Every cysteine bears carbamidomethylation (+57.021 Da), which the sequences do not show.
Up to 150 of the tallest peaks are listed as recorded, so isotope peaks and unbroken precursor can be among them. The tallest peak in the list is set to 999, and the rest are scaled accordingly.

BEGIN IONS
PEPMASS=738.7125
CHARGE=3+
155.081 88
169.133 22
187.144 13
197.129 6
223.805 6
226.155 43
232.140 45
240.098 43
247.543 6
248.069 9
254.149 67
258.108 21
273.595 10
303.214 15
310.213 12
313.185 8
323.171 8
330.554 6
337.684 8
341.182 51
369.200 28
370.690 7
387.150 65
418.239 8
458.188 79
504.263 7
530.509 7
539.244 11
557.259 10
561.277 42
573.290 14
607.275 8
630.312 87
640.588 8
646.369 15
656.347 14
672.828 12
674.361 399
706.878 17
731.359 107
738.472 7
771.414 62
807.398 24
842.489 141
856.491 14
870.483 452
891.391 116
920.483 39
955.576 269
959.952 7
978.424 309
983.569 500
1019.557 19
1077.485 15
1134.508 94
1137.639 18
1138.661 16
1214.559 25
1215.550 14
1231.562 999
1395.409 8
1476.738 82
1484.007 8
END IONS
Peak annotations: 1231.56 (y12); 983.57 (b9); 870.48 (b8); 674.36 (b6); 978.42 (y9); 955.58 (a9); 842.49 (a8); 891.39 (y8); 731.36 (y7); 1134.51 (y11); 155.08 (int. PG); 630.31 (y6); 254.15 (int. PGV); 771.41 (b7); 341.18 (int. PGVS); 232.14 (y2); 240.10 (int. AEG-18); 561.28 (b5); 369.20 (y3); 169.13 (int. PV-28); 258.11 (int. AEG); 1137.64 (b11); 1077.49 (y10); 646.37 (a6); 656.35 (b6-18); 573.29 (y5); 672.83 (y13^2); 310.21 (int. LPV); 539.24 (y10^2); 248.07 (int. SC); 337.68 (b6^2); 607.28 (y12-18^2); 197.13 (int. PV)
Best candidate: RFAEGLPVLPGVSCTGGFHGR
P(correct): 99%
Modifications: only the fixed ones
Formula: C98H152N30O27S
Theoretical neutral mass: 2213.1164 Da
Precursor error: -0.3 ppm
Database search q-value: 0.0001
Taxon: Nitrososphaera viennensis
Residues whose order the peaks leave open: R1-G5, G17-F18, G20-R21

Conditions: The material is from Nitrososphaera viennensis EN76. Conditions of this sample: strain: EN76; material: cells; treatment: copper limitation (TETA chelator); time: 13 days; extract: TRIzol protein extract. Proteins were subjected to digestion with trypsin. Acquired on Q Exactive Plus. Fragment peaks have been charge-reduced to 1+ wherever their charge could be determined.